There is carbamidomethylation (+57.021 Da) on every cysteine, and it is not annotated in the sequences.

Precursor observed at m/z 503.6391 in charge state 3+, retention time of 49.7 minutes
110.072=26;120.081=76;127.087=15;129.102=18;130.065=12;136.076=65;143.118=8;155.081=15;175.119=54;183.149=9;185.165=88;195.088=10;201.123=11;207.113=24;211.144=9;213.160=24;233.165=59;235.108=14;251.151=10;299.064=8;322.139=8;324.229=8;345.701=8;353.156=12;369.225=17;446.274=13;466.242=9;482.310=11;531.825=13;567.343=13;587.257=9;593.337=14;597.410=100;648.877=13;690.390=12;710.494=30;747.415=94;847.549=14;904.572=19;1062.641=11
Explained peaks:
  175.119 y1
  597.410 y5
  710.494 y6
  847.549 y7
  904.572 y8
  1062.641 y10
  531.825 y10++
  567.343 y11++
  648.877 y12++
  213.160 b2
  185.165 a2
  183.149 LP-CO internal
  195.088 GH internal
  207.113 YA-CO internal
  211.144 LP internal
  235.108 YA internal
  251.151 HL internal
  322.139 YAS internal
  324.229 LPI internal
  353.156 SAGH internal
  110.072 imm(H)
  136.076 imm(Y)
Top candidate: LVYASAGHLPILVR
ID confidence: 0.99
Mods: none; Molecular formula: C71H117N19O17; Theoretical neutral mass: 1507.8875 Da; Precursor mass error: +5.3 ppm; Intensity explained: 58%; Bond coverage: 8 of 13; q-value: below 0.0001; From protein: SpoIIE family protein phosphatase (OGH68_17240, A0ABY6I7T9); Position in protein: 312-325; Taxon: Streptomyces peucetius; Residues whose order the peaks leave open: L1-V2, S5-A6, P10-V13

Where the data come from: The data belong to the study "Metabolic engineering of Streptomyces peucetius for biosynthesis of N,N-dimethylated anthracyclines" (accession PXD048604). Material from Streptomyces peucetius subsp. caesius was analysed. Protease for the digest: trypsin. Instrument used: Q Exactive HF. Fragmentation used: HCD.